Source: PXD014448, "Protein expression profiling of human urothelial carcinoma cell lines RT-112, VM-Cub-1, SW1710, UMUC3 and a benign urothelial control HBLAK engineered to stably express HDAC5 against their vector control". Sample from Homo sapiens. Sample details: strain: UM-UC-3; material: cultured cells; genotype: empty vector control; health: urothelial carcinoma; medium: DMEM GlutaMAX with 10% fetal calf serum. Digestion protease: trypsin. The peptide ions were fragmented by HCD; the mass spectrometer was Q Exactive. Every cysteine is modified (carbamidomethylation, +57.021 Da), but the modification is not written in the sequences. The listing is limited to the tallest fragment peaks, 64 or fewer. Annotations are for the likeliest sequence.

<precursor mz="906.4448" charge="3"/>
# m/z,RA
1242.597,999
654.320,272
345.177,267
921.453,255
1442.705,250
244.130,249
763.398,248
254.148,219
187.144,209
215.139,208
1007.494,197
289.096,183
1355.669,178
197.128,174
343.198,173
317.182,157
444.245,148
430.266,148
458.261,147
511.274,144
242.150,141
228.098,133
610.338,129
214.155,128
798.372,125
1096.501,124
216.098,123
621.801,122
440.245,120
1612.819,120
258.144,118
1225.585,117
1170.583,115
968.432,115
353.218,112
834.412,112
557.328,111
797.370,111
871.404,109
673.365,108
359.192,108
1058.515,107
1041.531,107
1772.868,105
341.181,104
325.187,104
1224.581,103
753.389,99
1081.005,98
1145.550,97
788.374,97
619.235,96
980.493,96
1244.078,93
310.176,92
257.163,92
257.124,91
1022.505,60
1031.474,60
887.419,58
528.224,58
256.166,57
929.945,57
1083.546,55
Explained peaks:
- y7, 834.412
- y8, 921.453
- y9, 1058.515
- y10, 1145.550
- y11, 1242.597
- y11^2+, 621.801
- y12, 1355.669
- y13, 1442.705
- y15, 1612.819
- y16, 1772.868
- y18^2+, 1031.474
- y19^2+, 1081.005
- b2, 215.139
- b4, 359.192
- b5, 458.261
- b6, 557.328
- y2-H2O, 257.163
- y2-NH3, 258.144
- y4-H2O^2+, 244.130
- y11-H2O, 1224.581
- y11-NH3, 1225.585
- b2-H2O, 197.128
- b4-H2O, 341.181
- b5-H2O, 440.245
- a2, 187.144
- a5, 430.266
- internal-GVV, 256.166
- internal-SGVV, 343.198
- internal-TSGV, 345.177
Rank 1: ITSGVVVCQ[Deamidated]CGLSIPSHSSELTEQK - 90%
Mods: deamidation on Q9; Monoisotopic mass: 2716.3048 Da; Precursor error: +2.9 ppm; Backbone bonds with an ion: 14 of 24; Taxon: Homo sapiens; Neutral mass: 2716.313 Da; Order not fixed by the main ion series: I1-T2, S3-G4, C8-Q9, G11-L12, S19-K25